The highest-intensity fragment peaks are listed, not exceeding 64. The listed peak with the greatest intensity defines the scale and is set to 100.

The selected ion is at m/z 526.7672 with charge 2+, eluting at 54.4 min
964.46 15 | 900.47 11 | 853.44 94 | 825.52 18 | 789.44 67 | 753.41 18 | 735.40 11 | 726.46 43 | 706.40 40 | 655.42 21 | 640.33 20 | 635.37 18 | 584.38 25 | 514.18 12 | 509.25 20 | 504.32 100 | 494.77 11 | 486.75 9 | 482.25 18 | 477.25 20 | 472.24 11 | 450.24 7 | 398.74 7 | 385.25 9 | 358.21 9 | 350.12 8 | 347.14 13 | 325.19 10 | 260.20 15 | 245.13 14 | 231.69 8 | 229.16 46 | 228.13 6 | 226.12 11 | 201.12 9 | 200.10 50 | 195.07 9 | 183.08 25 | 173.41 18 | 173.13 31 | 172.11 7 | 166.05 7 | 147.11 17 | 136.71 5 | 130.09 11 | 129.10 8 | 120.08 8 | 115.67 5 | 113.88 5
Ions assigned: immonium F (120.08), y1-H2O+ (129.10), y1-NH3+ (130.09), y1+ (147.11), a2+ (172.11), b2-NH3+ (183.08), b2+ (200.10), internal PF (245.13), y2+ (260.20), b3+ (347.14), internal PFL (358.21), prec-CH4SO++ (494.77), y4+ (504.32), y6+ (706.40), y7-CH4SO+ (789.44), y7+ (853.44), y8-NH3+ (964.46)
Possible identities:
* AQM(ox)AMPFLK - 0.99
Mods: oxidation on M3
Calculated monoisotopic mass: 1051.5195 Da
Explained intensity: 52%
Cleavages seen: 5 of 8
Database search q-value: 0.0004
From protein: Uncharacterized protein (FEAC_18960, A0A0D8FVY4)
Organism: Ferrimicrobium acidiphilum
Order taken from the database: A1-Q2, A4-M5, P6-F7

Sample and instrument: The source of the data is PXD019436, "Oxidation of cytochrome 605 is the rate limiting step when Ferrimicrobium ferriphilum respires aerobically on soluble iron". Organism: Ferrimicrobium acidiphilum DSM 19497. Experimental condition: strain: DSM 19497; material: cells. The proteins were cleaved with trypsin. Instrument: Orbitrap Fusion; fragmentation: HCD.